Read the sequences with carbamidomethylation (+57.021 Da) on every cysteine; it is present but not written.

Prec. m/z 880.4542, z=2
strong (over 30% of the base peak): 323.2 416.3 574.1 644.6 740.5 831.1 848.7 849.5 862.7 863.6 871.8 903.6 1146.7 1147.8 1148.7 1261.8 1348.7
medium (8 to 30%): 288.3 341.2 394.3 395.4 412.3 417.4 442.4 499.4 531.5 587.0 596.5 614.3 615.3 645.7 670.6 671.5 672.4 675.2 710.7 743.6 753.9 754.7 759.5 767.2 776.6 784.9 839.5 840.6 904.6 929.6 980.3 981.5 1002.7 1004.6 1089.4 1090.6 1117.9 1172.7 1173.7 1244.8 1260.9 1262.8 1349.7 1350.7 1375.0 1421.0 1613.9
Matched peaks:
* 416.3 = y3
* 531.5 = y4
* 644.6 = y5
* 743.6 = y6
* 903.6 = y7
* 1002.7 = y8
* 1146.7 = y10
* 574.1 = y10^2
* 1261.8 = y11
* 1348.7 = y12
* 675.2 = y12^2
* 710.7 = y13^2
* 753.9 = y14^2
* 341.2 = b4
* 412.3 = b5
* 499.4 = b6
* 614.3 = b7
* 671.5 = b8
* 1613.9 = b16
* 394.3 = b5-H2O
* 596.5 = b7-H2O
* 740.5 = b9-H2O
* 839.5 = b10-H2O
* 871.8 = p-H2O^2
* 417.4 = y3 isotope
* 615.3 = b7 isotope
* 645.7 = y5 isotope
* 904.6 = y7 isotope
* 1147.8 = y10 isotope
* 1262.8 = y11 isotope
* 1349.7 = y12 isotope
Plausible peptides:
  [Delta:H(2)C(2)]-VGASASDGSVCVLDLRK 30%
  anything else 70%
Measured neutral mass: 1758.894 Da

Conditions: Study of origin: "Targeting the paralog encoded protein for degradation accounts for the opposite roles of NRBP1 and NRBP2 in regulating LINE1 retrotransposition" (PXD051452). Sample: Homo sapiens. Recorded for this sample: strain: MCF-7; material: cells; extract: immunoprecipitate, in-gel trypsin digest. Cleavage enzyme: trypsin. The fragment scans are low resolution (about ±0.5 m/z).